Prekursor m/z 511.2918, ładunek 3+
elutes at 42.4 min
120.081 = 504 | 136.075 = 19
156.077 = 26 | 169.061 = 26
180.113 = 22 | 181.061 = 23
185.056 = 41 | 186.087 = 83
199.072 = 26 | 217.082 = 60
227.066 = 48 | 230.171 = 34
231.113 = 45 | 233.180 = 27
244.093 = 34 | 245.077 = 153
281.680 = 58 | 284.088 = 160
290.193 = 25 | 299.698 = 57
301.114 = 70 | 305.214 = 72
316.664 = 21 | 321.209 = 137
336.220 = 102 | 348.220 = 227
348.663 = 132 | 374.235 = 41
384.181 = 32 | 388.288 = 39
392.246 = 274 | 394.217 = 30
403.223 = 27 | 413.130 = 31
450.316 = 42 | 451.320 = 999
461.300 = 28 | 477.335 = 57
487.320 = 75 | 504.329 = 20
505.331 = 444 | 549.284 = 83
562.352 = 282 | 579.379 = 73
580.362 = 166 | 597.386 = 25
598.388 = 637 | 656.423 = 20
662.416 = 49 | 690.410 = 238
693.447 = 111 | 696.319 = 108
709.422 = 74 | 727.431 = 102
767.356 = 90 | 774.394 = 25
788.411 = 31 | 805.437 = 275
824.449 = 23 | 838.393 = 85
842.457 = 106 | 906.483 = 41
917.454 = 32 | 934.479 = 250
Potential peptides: {"(+304.21)-SIGQDEFK(+304.21)": 0.99}
Elemental formula: C56[13C]14H112N12[15N]4O21 | Mass error: -0.2 ppm | Intensity explained: 69% | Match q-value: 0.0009 | Protein: Calcium uptake protein 3, mitochondrial (Micu3, Q9CTY5) | Taxon: Mus musculus | Order not shown by the fragments: none
Marked peaks:
120.081 = 504 (imm(F)) | 136.075 = 19 (n/a)
156.077 = 26 (n/a) | 169.061 = 26 (n/a)
180.113 = 22 (n/a) | 181.061 = 23 (n/a)
185.056 = 41 (n/a) | 186.087 = 83 (GQ internal)
199.072 = 26 (n/a) | 217.082 = 60 (DE-CO internal)
227.066 = 48 (DE-H2O internal) | 230.171 = 34 (n/a)
231.113 = 45 (n/a) | 233.180 = 27 (n/a)
244.093 = 34 (QD internal) | 245.077 = 153 (DE internal)
281.680 = 58 (n/a) | 284.088 = 160 (n/a)
290.193 = 25 (n/a) | 299.698 = 57 (y2²⁺)
301.114 = 70 (GQD internal) | 305.214 = 72 (tag ion)
316.664 = 21 (n/a) | 321.209 = 137 (n/a)
336.220 = 102 (n/a) | 348.220 = 227 (n/a)
348.663 = 132 (n/a) | 374.235 = 41 (n/a)
384.181 = 32 (n/a) | 388.288 = 39 (n/a)
392.246 = 274 (b1) | 394.217 = 30 (n/a)
403.223 = 27 (n/a) | 413.130 = 31 (n/a)
450.316 = 42 (n/a) | 451.320 = 999 (y1)
461.300 = 28 (n/a) | 477.335 = 57 (a2)
487.320 = 75 (b2-H2O) | 504.329 = 20 (n/a)
505.331 = 444 (b2) | 549.284 = 83 (n/a)
562.352 = 282 (b3) | 579.379 = 73 (n/a)
580.362 = 166 (n/a) | 597.386 = 25 (n/a)
598.388 = 637 (y2) | 656.423 = 20 (n/a)
662.416 = 49 (a4) | 690.410 = 238 (b4)
693.447 = 111 (n/a) | 696.319 = 108 (n/a)
709.422 = 74 (y3-H2O) | 727.431 = 102 (y3)
767.356 = 90 (n/a) | 774.394 = 25 (n/a)
788.411 = 31 (b5-NH3) | 805.437 = 275 (b5)
824.449 = 23 (y4-H2O) | 838.393 = 85 (n/a)
842.457 = 106 (y4) | 906.483 = 41 (a6)
917.454 = 32 (b6-NH3) | 934.479 = 250 (b6)

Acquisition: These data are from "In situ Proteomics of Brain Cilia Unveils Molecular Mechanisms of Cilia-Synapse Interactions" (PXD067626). Origin (species): Mus musculus. Experimental condition: extract: streptavidin-enriched biotinylated proteins; fraction: fraction 4. The enzyme used for digestion was trypsin. Fragmentation | HCD.